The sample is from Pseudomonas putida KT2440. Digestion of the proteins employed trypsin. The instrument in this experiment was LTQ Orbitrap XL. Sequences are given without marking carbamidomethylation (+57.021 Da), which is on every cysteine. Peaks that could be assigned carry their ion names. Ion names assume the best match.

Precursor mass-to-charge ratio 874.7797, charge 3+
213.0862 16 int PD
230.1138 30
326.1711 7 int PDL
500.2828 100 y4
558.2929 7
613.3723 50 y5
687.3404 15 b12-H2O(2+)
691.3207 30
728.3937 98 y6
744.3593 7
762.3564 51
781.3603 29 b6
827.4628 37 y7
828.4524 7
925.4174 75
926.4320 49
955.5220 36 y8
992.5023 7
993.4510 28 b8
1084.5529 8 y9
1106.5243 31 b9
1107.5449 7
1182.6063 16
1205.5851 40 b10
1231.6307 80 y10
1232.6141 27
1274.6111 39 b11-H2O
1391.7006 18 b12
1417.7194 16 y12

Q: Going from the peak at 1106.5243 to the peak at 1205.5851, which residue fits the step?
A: The gap amounts to 99.0608; the matching residue is valine (V) at residue mass 99.0684.

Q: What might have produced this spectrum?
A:
1) AFRENYPDLVSVFEQVDLPIDR (0.99)

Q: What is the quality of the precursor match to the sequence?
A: Calculation gives m/z 874.7781, hence an error of +1.8 ppm.

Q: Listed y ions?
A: y4, y5, y6, y7, y8, y9, y10 and y12.